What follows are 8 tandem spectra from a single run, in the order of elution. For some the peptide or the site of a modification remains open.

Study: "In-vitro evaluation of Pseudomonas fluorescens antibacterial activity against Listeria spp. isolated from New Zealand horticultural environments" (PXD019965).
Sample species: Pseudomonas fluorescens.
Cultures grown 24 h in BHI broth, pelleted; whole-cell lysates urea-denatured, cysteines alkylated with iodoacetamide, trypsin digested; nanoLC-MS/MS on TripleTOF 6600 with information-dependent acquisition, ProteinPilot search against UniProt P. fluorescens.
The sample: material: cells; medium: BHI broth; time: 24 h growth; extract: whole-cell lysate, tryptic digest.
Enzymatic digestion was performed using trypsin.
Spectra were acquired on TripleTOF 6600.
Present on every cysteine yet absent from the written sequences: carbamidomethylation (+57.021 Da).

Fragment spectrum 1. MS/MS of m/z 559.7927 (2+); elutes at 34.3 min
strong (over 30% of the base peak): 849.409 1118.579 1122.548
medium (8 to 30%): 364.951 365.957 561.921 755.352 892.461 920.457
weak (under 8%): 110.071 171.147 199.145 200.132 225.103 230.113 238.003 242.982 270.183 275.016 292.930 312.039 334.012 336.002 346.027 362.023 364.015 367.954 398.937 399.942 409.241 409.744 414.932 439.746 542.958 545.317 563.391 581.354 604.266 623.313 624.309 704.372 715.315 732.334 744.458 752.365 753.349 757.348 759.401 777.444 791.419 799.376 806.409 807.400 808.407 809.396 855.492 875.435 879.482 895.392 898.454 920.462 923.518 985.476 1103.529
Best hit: VVAPEQGQYK
Estimated confidence: 0.90
Intensity explained: 17%
Precursor neutral mass: 1117.571 Da
Order not shown by the fragments: Q6-K10
Interpreted peaks: 623.313 y5+ | 752.365 y6+ | 849.409 y7+ | 920.457 y8+ | 199.145 b2+ | 270.183 b3+ | 791.419 b8-H2O+ | 171.147 a2+

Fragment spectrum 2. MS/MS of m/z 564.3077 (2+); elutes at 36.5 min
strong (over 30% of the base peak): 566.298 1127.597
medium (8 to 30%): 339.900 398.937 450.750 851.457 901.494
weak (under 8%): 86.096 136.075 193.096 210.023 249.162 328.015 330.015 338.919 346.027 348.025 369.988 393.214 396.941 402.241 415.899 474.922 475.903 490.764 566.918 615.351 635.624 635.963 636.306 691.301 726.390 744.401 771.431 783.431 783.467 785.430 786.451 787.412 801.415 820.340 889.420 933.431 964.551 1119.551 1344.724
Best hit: YLGTKYPGTK
Estimated confidence: 0.90
Intensity explained: 7%
Precursor neutral mass: 1126.601 Da
Order not shown by the fragments: G3-Y6, P7-K10
Interpreted peaks: 402.241 y4+ | 851.457 y8+ | 964.551 y9+ | 726.390 b6+ | 249.162 a2+ | 86.096 immonium L/I | 136.075 immonium Y

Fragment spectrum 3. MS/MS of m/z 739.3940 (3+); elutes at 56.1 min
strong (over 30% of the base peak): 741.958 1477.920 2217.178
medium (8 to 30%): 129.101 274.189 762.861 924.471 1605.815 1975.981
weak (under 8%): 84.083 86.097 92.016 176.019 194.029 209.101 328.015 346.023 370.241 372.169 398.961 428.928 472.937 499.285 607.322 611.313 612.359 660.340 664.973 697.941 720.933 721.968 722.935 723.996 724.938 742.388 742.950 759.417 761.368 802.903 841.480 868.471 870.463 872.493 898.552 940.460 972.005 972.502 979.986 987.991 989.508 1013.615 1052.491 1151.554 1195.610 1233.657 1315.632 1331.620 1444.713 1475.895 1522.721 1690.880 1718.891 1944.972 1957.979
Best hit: IKQEIGTAYPGGEVREVDVR
Estimated confidence: 0.90
Intensity explained: 10%
Protein match: Cell shape-determining protein MreB (mreB, Q9RH83)
Residues: 217-236
Precursor neutral mass: 2215.160 Da
Order not shown by the fragments: I1-K2, G6-A8, Y9-E13, V14-D18, V19-R20
Interpreted peaks: 274.189 y2+ | 872.493 y7+ | 802.903 y15++ | 987.991 y18++ | 370.241 b3+ | 499.285 b4+ | 841.480 b8+ | 972.005 b18++ | 1195.610 y11-NH3+ | 1957.979 y18-NH3+ | 86.097 immonium L/I

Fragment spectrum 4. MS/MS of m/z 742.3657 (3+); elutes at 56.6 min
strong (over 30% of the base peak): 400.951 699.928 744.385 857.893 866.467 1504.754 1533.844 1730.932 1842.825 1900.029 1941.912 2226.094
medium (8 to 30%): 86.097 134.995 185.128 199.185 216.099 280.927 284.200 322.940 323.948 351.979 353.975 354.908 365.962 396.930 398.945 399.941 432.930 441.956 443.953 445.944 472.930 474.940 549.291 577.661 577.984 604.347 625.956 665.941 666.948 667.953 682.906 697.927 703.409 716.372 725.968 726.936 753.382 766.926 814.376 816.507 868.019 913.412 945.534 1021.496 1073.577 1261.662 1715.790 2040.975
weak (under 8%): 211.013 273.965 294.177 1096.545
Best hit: IAVVQSPQDYRDQNESTFK
Estimated confidence: 0.90
Intensity explained: 16%
Precursor neutral mass: 2224.075 Da
Order not shown by the fragments: I1-A2, P7-T17, F18-K19
Interpreted peaks: 294.177 y2+ | 814.376 y13++ | 857.893 y14++ | 1842.825 y15+ | 1941.912 y16+ | 2040.975 y17+ | 185.128 b2+ | 284.200 b3+ | 913.412 y15-NH3++ | 86.097 immonium L/I

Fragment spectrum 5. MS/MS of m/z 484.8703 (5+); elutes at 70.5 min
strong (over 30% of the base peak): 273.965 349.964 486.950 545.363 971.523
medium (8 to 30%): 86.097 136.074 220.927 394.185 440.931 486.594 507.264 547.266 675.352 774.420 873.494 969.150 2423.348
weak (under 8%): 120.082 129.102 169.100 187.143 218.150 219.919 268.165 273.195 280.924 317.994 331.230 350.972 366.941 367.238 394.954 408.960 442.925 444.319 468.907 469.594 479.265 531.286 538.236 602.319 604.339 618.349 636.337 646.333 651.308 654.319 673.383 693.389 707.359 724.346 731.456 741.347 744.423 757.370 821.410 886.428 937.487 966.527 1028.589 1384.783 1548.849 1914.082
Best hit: HAANIPAVVYGGNKPAESVTILAK
Estimated confidence: 0.99
Intensity explained: 30%
Protein match: Large ribosomal subunit protein bL25 (rplY, A0AAE2U4I8)
Residues: 24-47
Precursor neutral mass: 2419.315 Da
Order not shown by the fragments: H1-N4, P6-A7, G11-K14, P15-E17, S18-V19, A23-K24
Interpreted peaks: 218.150 y2+ | 331.230 y3+ | 444.319 y4+ | 545.363 y5+ | 731.456 y7+ | 1028.589 y10+ | 1384.783 y14+ | 1914.082 y19+ | 394.185 b4+ | 507.264 b5+ | 675.352 b7+ | 774.420 b8+ | 873.494 b9+ | 129.102 y1-H2O+ | 268.165 internal PAV | 86.097 immonium L/I | 136.074 immonium Y

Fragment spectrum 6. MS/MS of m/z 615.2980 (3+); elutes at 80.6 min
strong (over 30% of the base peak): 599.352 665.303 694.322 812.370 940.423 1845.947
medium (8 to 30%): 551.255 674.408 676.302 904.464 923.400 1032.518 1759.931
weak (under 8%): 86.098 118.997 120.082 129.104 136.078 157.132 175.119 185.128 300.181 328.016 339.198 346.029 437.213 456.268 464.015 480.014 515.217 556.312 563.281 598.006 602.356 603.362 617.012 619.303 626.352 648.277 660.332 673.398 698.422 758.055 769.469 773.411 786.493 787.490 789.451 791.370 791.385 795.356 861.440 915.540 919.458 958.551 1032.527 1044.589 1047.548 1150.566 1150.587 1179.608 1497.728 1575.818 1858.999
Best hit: AKTFDMPLQFNNFRD
Estimated confidence: 0.99
Intensity explained: 55%
Protein match: Nucleotide-binding protein PFLU_4927 (PFLU_4927, C3JYU1)
Residues: 147-161
Precursor neutral mass: 1842.872 Da
Order not shown by the fragments: A1-D5, F13-D15
Interpreted peaks: 437.213 y3+ | 551.255 y4+ | 665.303 y5+ | 812.370 y6+ | 940.423 y7+ | 1150.566 y9+ | 563.281 b5+ | 694.322 b6+ | 791.370 b7+ | 904.464 b8+ | 1032.518 b9+ | 648.277 y5-NH3+ | 795.356 y6-NH3+ | 923.400 y7-NH3+ | 676.302 b6-H2O+ | 86.098 immonium L/I | 120.082 immonium F

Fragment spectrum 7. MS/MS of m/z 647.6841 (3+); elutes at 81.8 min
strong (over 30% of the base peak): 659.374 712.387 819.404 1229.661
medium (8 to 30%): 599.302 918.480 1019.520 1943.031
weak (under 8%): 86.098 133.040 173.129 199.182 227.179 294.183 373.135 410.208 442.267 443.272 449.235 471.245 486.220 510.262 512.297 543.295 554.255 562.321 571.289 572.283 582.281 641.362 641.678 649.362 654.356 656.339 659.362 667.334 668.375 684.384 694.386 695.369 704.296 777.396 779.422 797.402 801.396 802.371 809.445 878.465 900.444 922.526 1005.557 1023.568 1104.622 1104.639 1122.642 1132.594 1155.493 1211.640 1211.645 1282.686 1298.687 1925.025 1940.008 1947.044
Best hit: IIDEQIPLTVCPLSNTK
Estimated confidence: 0.70
Other contenders: LIDEQIPLTVCPLSNTK - 0.30
These differ only by I and L, which have the same mass.
Precursor neutral mass: 1940.030 Da
Interpreted peaks (best match): 449.235 y4+ | 562.321 y5+ | 659.374 y6+ | 819.404 y7+ | 410.208 y7++ | 918.480 y8+ | 1019.520 y9+ | 510.262 y9++ | 1132.594 y10+ | 1229.661 y11+ | 227.179 b2+ | 471.245 b4+ | 599.302 b5+ | 712.387 b6+ | 809.445 b7+ | 922.526 b8+ | 1023.568 b9+ | 1122.642 b10+ | 1282.686 b11+ | 641.362 y6-H2O+ | 801.396 y7-H2O+ | 802.371 y7-NH3+ | 1211.645 y11-H2O+ | 582.281 b5-NH3+ | 694.386 b6-H2O+ | 695.369 b6-NH3+ | 1005.557 b9-H2O+ | 1104.622 b10-H2O+ | 199.182 a2+ | 641.678 p-H2O+++ | 373.135 internal DEQ | 486.220 internal IDEQ | 571.289 internal PLTVC | 86.098 immonium L/I

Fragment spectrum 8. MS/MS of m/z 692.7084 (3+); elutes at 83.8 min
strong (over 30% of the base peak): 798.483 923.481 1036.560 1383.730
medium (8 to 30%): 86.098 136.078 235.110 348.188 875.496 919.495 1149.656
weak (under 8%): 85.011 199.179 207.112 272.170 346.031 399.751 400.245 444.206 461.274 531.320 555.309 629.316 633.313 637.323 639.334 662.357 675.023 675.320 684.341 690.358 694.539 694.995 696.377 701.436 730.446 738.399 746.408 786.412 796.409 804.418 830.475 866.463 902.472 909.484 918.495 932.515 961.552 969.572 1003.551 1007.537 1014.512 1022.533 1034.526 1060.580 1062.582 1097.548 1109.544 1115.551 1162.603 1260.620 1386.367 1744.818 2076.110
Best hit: AGDTVVTEQLTYPGLITAAR
Estimated confidence: 0.90
Intensity explained: 23%
Precursor neutral mass: 2075.103 Da
Order not shown by the fragments: A1-V5, V6-L10, G14-L15, I16-R20
Interpreted peaks: 531.320 y5+ | 701.436 y7+ | 798.483 y8+ | 399.751 y8++ | 961.552 y9+ | 1062.582 y10+ | 444.206 b5+ | 1014.512 b10+ | 1115.551 b11+ | 1097.548 b11-H2O+ | 1260.620 b12-H2O+ | 86.098 immonium L/I | 136.078 immonium Y